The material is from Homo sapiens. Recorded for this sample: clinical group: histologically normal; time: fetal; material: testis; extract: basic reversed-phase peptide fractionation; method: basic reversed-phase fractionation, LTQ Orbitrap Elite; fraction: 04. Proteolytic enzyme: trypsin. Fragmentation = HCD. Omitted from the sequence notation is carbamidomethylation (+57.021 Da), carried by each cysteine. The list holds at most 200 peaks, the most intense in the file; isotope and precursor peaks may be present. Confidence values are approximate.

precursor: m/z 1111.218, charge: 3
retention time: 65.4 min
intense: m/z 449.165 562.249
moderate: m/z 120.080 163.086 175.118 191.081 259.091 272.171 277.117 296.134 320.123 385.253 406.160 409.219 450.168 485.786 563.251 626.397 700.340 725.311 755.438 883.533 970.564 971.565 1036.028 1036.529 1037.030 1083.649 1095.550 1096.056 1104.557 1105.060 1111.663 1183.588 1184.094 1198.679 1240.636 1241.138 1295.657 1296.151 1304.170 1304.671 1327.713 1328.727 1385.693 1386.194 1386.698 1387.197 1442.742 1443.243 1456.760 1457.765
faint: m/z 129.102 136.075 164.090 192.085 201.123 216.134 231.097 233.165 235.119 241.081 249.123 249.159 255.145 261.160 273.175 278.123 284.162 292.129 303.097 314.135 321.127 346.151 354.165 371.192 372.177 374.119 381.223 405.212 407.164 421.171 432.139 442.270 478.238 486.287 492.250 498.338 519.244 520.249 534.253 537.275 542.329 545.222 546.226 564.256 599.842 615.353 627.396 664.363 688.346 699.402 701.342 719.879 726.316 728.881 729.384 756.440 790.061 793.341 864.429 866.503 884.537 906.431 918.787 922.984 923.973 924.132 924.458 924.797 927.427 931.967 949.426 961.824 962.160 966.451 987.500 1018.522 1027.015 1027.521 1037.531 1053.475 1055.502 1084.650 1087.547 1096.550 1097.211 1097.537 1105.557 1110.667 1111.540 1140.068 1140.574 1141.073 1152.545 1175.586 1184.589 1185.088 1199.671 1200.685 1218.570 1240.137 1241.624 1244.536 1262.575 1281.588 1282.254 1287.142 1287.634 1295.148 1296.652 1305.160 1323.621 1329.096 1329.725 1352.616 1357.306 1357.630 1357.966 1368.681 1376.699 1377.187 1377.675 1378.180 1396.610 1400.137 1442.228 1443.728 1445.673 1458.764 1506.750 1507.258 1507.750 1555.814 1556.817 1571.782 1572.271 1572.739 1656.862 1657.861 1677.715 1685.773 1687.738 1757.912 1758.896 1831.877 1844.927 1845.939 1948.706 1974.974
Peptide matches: {"(carb)-FEELYQLSAHPESTTVEEDISKEQLLPR": "99%"}
Share of listed intensity explained: 76%
From protein: Acrosomal protein KIAA1210 (KIAA1210, Q9ULL0)
Species: Homo sapiens
Fragment annotation: 120.080 [imm F], 136.075 [imm Y], 163.086 [a1], 164.090 [a1 M+1], 175.118 [y1], 191.081 [b1], 192.085 [b1 M+1], 201.123 [int(LS)], 216.134 [int(SK)], 231.097 [int(EE-CO)], 235.119 [int(HP)], 241.081 [int(EE-H2O)], 255.145 [y2-NH3], 259.091 [int(EE)], 272.171 [y2], 273.175 [y2 M+1], 278.123 [int(SAH-H2O)], 292.129 [a2], 296.134 [int(SAH)], 314.135 [int(PES)], 320.123 [b2], 321.127 [b2 M+1], 354.165 [int(EEL-H2O)], 371.192 [int(EQL)], 372.177 [int(EEL)], 374.119 [int(EED)], 385.253 [y3], 405.212 [int(LYQ)], 409.219 [int(LSAH)], 421.171 [a3], 442.270 [y7^2], 449.165 [b3], 450.168 [b3 M+1], 485.786 [y8^2], 486.287 [y8^2 M+1], 498.338 [y4], 534.253 [a4], 542.329 [y9^2], 562.249 [b4], 563.251 [b4 M+1], 564.256 [b4 M+2], 599.842 [y10^2], 626.397 [y5], 627.396 [y5 M+1], 664.363 [y11^2], 719.879 [y12-H2O^2], 725.311 [b5], 726.316 [b5 M+1], 728.881 [y12^2], 729.384 [y12^2 M+1], 755.438 [y6], 756.440 [y6 M+1], 866.503 [y7-NH3], 883.533 [y7], 884.537 [y7 M+1], 922.984 [y16^2], 949.426 [b7-NH3], 961.824 [y25^3], 962.160 [y25^3 M+1], 966.451 [b7], 970.564 [y8], 971.565 [y8 M+1], 987.500 [y17^2], 1027.015 [y18-H2O^2], 1027.521 [y18-H2O^2 M+1], 1036.028 [y18^2], 1036.529 [y18^2 M+1], 1037.030 [y18^2 M+2], 1037.531 [y18^2 M+3], 1053.475 [b8], 1083.649 [y9], 1084.650 [y9 M+1], 1095.550 [y19-H2O^2], 1096.056 [y19-H2O^2 M+1], 1096.550 [y19-H2O^2 M+2], 1104.557 [y19^2], 1105.060 [y19^2 M+1], 1105.557 [y19^2 M+2], 1140.068 [y20^2], 1140.574 [y20^2 M+1], 1141.073 [y20^2 M+2], 1183.588 [y21^2], 1184.094 [y21^2 M+1], 1184.589 [y21^2 M+2], 1185.088 [y21^2 M+3], 1198.679 [y10], 1240.137 [y22^2], 1240.636 [y22^2 M+1], 1241.138 [y22^2 M+2], 1295.148 [y23-H2O^2], 1295.657 [y23-NH3^2], 1296.151 [y23-NH3^2 M+1], 1296.652 [y23-NH3^2 M+2], 1304.170 [y23^2], 1304.671 [y23^2 M+1], 1327.713 [y11], 1328.727 [y11 M+1], 1329.725 [y11 M+2], 1376.699 [y24-H2O^2], 1385.693 [y24^2], 1386.194 [y24^2 M+1], 1386.698 [y24^2 M+2], 1387.197 [y24^2 M+3], 1442.228 [y25^2], 1442.742 [y25^2 M+1], 1443.243 [y25^2 M+2], 1456.760 [y12], 1457.765 [y12 M+1], 1458.764 [y12 M+2], 1506.750 [y26^2], 1507.258 [y26^2 M+1], 1507.750 [y26^2 M+2], 1555.814 [y13], 1556.817 [y13 M+1], 1656.862 [y14], 1657.861 [y14 M+1], 1757.912 [y15]